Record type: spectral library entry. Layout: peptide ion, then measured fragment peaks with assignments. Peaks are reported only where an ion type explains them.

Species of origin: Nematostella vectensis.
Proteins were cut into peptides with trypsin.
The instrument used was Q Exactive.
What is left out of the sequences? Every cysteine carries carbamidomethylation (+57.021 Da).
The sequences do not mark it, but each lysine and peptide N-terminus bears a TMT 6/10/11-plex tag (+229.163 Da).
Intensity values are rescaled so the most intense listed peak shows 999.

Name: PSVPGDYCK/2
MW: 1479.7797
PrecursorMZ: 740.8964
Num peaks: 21
136.075 44 imm. Y
230.169 999 intact tag
270.107 25 internal-PGD
376.275 223 y_1
386.258 69 a_2
396.244 45 b_2-H2O
414.254 414 b_2
485.327 297 a_3
495.312 57 b_3-H2O
513.322 314 b_3
536.305 94 y_2
699.367 313 y_3
782.421 174 b_6
814.395 64 y_4
871.415 42 y_5
945.481 22 b_7
968.467 777 y_6
1067.535 63 y_7
1077.517 20 a_8
1105.510 19 b_8
1154.574 45 y_8
ID confidence: almost certain, 99%

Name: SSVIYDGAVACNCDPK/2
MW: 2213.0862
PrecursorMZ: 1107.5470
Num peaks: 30
133.043 18 imm. C(cam)
230.169 260 intact tag
289.205 15 a_1
376.238 20 a_2
376.274 72 y_1
386.222 12 b_2-H2O
404.232 102 b_2
473.326 999 y_2
475.306 81 a_3
485.290 20 b_3-H2O
503.300 207 b_3
588.393 25 a_4
616.384 166 b_4
748.383 15 y_4
751.451 13 a_5
779.446 51 b_5
862.425 20 y_5
894.472 230 b_6
951.495 54 b_7
994.538 30 a_8
1022.456 13 y_6
1022.536 100 b_8
1093.493 50 y_7
1121.599 71 b_9
1320.618 65 y_10
1435.641 21 y_11
1466.708 11 b_12
1598.712 23 y_12
1711.787 12 y_13
1741.765 97 b_14
ID confidence: almost certain, 99%

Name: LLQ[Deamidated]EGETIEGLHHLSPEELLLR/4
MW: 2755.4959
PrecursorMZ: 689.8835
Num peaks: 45
102.055 999 imm. E
110.071 892 imm. H
175.118 314 y_1
187.071 223 internal-EG
187.144 400 internal-TI-CO
199.107 61 internal-PE-CO
215.138 116 internal-TI
223.155 82 internal-LH-CO
227.102 66 internal-PE
230.169 159 intact tag
243.133 64 internal-LQ[Deamidated]
251.149 149 internal-LH
270.107 97 internal-GET-H2O
275.124 144 internal-HH
288.118 61 internal-GET
288.202 81 y_2
308.171 138 internal-GLH
315.259 64 a_1
343.253 331 b_1
401.286 98 y_3
437.213 104 internal-EGLH
456.337 438 b_2
514.369 167 y_4
557.387 71 a_3
585.379 731 b_3
643.411 186 y_5
686.427 101 a_4
714.420 398 b_4
753.428 63 b_5-H2O
771.442 513 b_5
869.506 606 y_7
872.490 130 a_6
900.484 525 b_6
956.538 606 y_8
973.534 62 a_7
983.521 287 b_7-H2O
1001.533 268 b_7
1069.621 457 y_9
1206.681 535 y_10
1343.741 182 y_11
1513.847 123 y_13
1624.877 169 y_14-H2O
1642.887 140 y_14
1755.972 102 y_15
1857.017 149 y_16
ID confidence: almost certain, 99%

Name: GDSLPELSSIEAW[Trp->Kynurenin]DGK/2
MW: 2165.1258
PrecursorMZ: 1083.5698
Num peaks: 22
227.102 137 internal-PE
230.169 999 intact tag
287.191 84 b_1
376.274 355 y_1
402.217 418 b_2
433.295 759 y_2
489.248 465 b_3
548.321 133 y_3
574.336 409 a_4
602.332 544 b_4
738.393 109 y_4
809.433 142 y_5
828.422 155 b_6
938.481 122 y_6
941.506 162 b_7
1074.556 130 precursor-H2O^2
1097.567 72 b_9-H2O
1225.611 107 y_9
1338.702 79 y_10
1357.688 77 b_11
1564.799 490 y_12
1733.825 136 b_14
ID confidence: highly likely, 90%

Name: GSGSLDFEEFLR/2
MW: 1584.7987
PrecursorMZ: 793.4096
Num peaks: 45
102.055 169 imm. E
112.087 88 imm. R-NH3
120.081 738 imm. F
158.092 140 y_1-NH3
175.118 800 y_1
230.169 403 intact tag
233.164 85 internal-FL-CO
249.123 40 internal-FE-CO
259.092 60 internal-EE
259.195 46 a_1
261.159 57 internal-FL
271.175 153 y_2-NH3
277.117 131 internal-FE
287.191 148 b_1
346.227 89 a_2
374.222 95 b_2
392.144 26 internal-DFE
406.160 81 internal-FEE
418.243 86 y_3-NH3
431.243 60 b_3
435.270 253 y_3
490.283 56 a_4
518.276 151 b_4
564.312 235 y_4
603.366 73 a_5
631.360 122 b_5
693.356 33 y_5
728.376 26 b_6-H2O
746.385 999 b_6
784.397 151 precursor-H2O^2
840.422 792 y_6
865.458 34 a_7
893.453 272 b_7
938.421 29 y_7-NH3
955.447 83 y_7
994.502 56 a_8
1022.495 274 b_8
1068.538 51 y_8
1123.549 80 a_9
1133.519 37 b_9-H2O
1151.538 438 b_9
1155.560 38 y_9
1212.584 72 y_10
1270.612 70 a_10
1298.604 169 b_10
ID confidence: almost certain, 99%